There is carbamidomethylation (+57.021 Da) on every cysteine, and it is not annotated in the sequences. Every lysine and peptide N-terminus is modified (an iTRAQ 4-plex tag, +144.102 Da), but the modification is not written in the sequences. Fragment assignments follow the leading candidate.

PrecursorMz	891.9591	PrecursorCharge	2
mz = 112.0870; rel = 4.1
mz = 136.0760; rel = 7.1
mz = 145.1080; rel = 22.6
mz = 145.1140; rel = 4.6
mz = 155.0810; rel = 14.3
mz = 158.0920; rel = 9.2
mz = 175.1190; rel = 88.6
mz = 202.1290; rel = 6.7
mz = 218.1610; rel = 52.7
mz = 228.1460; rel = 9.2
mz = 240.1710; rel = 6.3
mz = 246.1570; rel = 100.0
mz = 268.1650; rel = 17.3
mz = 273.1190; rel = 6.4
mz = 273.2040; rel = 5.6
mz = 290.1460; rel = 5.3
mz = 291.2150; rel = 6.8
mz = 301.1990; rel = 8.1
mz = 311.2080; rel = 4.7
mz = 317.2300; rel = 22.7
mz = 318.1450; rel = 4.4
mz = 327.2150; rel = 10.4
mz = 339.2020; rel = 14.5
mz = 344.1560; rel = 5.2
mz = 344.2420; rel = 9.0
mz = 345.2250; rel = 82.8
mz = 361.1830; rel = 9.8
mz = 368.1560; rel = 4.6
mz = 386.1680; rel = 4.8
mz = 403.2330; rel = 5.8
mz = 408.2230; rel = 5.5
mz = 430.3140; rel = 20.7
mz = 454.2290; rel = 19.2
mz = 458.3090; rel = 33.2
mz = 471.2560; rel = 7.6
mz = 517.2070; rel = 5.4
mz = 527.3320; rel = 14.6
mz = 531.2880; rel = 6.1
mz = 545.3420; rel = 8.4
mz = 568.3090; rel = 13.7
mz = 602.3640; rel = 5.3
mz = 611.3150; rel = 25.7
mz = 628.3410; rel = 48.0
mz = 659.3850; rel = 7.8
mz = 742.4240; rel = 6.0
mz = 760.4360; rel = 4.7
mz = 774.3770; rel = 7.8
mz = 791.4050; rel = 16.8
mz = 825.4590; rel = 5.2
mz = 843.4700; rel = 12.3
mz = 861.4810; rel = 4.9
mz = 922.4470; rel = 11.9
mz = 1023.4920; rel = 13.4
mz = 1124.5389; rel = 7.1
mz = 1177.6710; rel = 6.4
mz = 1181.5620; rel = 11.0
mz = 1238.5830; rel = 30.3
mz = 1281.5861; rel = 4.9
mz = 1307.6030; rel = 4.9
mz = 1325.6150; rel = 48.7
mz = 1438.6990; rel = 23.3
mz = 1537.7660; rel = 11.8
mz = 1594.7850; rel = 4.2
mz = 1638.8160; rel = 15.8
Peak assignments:
- imm. R-17, 112.09
- imm. Y, 136.08
- tag ion, 145.11
- internal PG, 155.08
- y1-17, 158.09
- y1, 175.12
- a1, 218.16
- b1, 246.16
- internal PGI, 268.17
- y2-17, 273.12
- y2, 290.15
- a2, 317.23
- internal YPG, 318.15
- b2-18, 327.22
- internal PGIA, 339.20
- y3-17, 344.16
- b2, 345.23
- y3, 361.18
- a3, 430.31
- internal PGIAD, 454.23
- b3, 458.31
- b4-18, 527.33
- y5, 531.29
- b4, 545.34
- b5, 602.36
- y6-17, 611.32
- y6, 628.34
- b6, 659.39
- b7-18, 742.42
- b7, 760.44
- y7-17, 774.38
- y7, 791.41
- b8-18, 843.47
- b8, 861.48
- y8, 922.45
- y9, 1023.49
- y10, 1124.54
- y11, 1181.56
- y12, 1238.58
- y13-18, 1307.60
- y13, 1325.62
- y14, 1438.70
- y15, 1537.77
Proposed sequence: TVLSGGTTMYPGIADR (0.50); else TVLSGGTTMYPGLADR (0.50)
The I/L forms fit the peaks equally well.
Precursor neutral mass: 1781.904 Da

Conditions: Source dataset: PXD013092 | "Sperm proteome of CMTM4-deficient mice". Sample organism: Mus musculus. Sample conditions: material: sperm; itraq mix: Cmtm4 knockout and wild type. Digestion protease: trypsin. Data acquired on Q Exactive.